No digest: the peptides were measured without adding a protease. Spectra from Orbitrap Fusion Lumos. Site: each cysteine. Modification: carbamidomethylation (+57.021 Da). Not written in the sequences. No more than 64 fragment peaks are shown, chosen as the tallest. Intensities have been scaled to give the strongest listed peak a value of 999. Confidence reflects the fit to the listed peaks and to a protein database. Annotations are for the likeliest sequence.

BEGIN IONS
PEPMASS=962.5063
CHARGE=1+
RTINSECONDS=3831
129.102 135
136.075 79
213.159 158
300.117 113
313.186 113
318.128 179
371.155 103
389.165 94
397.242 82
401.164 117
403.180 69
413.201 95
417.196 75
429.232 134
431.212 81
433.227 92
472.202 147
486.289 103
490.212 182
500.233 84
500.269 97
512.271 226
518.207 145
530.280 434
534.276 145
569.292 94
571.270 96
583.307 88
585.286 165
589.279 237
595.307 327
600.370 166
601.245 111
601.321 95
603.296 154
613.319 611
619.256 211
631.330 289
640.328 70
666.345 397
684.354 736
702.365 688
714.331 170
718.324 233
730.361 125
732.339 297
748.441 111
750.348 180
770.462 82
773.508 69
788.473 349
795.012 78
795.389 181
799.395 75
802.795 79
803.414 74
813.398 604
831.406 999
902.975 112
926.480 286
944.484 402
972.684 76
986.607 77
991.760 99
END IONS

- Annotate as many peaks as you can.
  b8 at 831.406, b7-H2O at 684.354, b7 at 702.365, b6-H2O at 613.319, b8-H2O at 813.398, b5 at 530.280, p-H2O at 944.484, y7-H2O at 732.339, b6 at 631.330, b5-H2O at 512.271, y7 at 750.348, int TDT at 318.128, b2 at 213.159, y5 at 534.276, b4 at 429.232, int TDT-H2O at 300.117, int DTTA at 389.165, y4 at 433.227, int LTDT at 431.212, a8 at 803.414, int TTAE at 403.180

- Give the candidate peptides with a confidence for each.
  VLTDTTAEL [confident]

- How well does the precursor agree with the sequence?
  Calculated m/z 962.5041 implies an error of +2.3 ppm.

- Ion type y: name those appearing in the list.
  y4, y5 and y7.

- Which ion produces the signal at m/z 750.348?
  You are looking at y7 at m/z 750.348, which corresponds to the last 7 residues (TDTTAEL), charge 1+.